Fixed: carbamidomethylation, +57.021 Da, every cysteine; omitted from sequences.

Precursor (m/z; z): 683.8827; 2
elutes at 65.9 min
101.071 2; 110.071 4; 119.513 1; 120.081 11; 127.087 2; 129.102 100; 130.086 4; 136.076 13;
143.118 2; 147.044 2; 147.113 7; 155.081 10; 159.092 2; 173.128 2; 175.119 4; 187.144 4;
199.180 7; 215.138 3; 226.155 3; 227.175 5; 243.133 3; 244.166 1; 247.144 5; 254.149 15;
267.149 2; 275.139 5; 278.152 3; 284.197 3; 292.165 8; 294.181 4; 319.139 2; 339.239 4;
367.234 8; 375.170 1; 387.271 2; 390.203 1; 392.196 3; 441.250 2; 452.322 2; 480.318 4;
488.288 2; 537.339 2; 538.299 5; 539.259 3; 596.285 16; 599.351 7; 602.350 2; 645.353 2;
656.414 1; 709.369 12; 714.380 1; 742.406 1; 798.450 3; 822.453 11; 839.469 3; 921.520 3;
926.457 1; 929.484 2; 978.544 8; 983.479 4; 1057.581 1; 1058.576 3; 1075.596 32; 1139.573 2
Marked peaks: 147.11 -> y1, 278.15 -> y2, 392.20 -> y3, 539.26 -> y4, 596.29 -> y5, 709.37 -> y6, 822.45 -> y7, 921.52 -> y8, 978.54 -> y9, 1075.60 -> y10, 538.30 -> y10(2+), 602.35 -> y11(2+), 292.17 -> b2, 488.29 -> b9(2+), 129.10 -> y1-H2O, 130.09 -> y1-NH3, 375.17 -> y3-NH3, 1058.58 -> y10-NH3, 275.14 -> b2-NH3, 254.15 -> internal-PGV, 284.20 -> internal-LLG, 319.14 -> internal-GFN, 367.23 -> internal-PGVL, 480.32 -> internal-PGVLL, 537.34 -> internal-PGVLLG, 120.08 -> F immonium, 136.08 -> Y immonium
Plausible peptides:
1. YKPGVLLGFNMK (0.99)
Mods: none | Molecular formula: C65H103N15O15S | Mass error: +2.2 ppm | Backbone bonds with an ion: 11 of 11 | Protein match: Activity-dependent neuroprotector homeobox protein (ADNP, Q9H2P0) | Protein positions: 818-829 | Organism: Homo sapiens | Order taken from the database: none

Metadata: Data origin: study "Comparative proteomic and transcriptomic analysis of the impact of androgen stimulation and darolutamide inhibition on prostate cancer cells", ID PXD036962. Organism: Homo sapiens. Experimental condition: strain: VCaP; material: prostate cancer cell line. Enzyme: trypsin. The mass spectrometer used was Q Exactive Plus, with HCD as the fragmentation method.